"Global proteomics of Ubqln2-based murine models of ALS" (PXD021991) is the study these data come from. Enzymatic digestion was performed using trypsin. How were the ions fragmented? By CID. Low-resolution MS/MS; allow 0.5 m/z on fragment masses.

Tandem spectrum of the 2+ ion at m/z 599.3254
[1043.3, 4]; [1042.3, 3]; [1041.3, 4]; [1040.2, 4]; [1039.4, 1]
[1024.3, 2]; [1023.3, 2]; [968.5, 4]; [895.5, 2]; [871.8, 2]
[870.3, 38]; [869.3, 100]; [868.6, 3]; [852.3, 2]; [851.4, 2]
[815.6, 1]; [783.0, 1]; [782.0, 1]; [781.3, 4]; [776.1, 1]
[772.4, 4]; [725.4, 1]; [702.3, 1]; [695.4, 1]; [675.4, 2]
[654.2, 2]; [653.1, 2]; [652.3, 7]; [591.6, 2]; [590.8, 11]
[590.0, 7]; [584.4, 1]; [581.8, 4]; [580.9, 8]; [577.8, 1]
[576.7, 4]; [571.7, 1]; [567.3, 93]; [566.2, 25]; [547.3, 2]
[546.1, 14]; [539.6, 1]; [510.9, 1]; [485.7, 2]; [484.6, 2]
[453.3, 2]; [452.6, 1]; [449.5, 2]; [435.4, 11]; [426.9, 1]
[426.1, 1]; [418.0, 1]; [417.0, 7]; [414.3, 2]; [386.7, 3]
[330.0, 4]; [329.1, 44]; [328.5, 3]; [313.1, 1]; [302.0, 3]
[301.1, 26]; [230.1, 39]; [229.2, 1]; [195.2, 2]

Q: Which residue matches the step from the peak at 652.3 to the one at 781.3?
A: A gap of 129.0 fits glutamate (E), residue mass 129.0.

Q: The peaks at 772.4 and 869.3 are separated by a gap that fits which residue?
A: Gap 96.9: proline (P), residue mass 97.1.

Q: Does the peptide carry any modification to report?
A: Yes. Modification list: a TMT 6/10/11-plex tag on the N-terminus.

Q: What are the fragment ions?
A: 417.0 [y3 +NQR]; 546.1 [y4 +E]; 772.4 [y6 +PE]; 386.7 [y6++]; 869.3 [y7 +P]; 435.4 [y7++]; 329.1 [b1 +[TMT6plex]-V]; 652.3 [b4 +PPE]; 781.3 [b5 +E]; 852.3 [y7-NH3]; 301.1 [a1]; 418.0 [y3 iso1]; 653.1 [b4 iso1]; 870.3 [y7 iso1]

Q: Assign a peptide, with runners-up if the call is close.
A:
* [TMT6plex]-VPPEENQR [confident]

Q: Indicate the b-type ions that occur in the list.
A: b1, b4 and b5.

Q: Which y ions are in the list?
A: y3, y4, y6 and y7.